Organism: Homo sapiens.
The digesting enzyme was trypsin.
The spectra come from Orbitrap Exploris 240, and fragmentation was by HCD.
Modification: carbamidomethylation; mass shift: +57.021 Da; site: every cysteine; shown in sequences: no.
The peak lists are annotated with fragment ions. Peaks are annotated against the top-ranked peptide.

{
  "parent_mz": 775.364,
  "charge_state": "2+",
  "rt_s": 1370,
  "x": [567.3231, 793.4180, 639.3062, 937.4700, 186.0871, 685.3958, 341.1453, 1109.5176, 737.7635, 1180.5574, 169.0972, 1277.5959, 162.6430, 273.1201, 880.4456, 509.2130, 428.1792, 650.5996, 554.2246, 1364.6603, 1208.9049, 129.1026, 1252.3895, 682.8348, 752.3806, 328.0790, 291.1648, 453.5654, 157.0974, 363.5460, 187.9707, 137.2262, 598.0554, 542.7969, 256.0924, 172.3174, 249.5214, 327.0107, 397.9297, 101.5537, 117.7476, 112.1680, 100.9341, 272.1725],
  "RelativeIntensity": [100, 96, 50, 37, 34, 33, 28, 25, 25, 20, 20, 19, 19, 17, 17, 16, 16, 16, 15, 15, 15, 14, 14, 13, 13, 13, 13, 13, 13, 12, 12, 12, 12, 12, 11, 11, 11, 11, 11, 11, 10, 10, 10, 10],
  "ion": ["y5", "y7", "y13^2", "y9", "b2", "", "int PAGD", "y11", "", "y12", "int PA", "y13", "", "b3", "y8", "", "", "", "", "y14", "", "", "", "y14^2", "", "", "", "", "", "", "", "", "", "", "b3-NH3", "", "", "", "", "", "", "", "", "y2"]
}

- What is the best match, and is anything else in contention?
  1. GQSPAGDGSPEPPTPR | 99%

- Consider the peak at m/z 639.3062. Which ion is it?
  m/z 639.3062 is assigned as y13^2, that is, the last 13 residues (PAGDGSPEPPTPR), charge 2+.

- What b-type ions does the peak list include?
  b2 and b3.

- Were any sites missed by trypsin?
  It has none.

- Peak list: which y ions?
  y2, y5, y7, y8, y9, y11, y12, y13 and y14.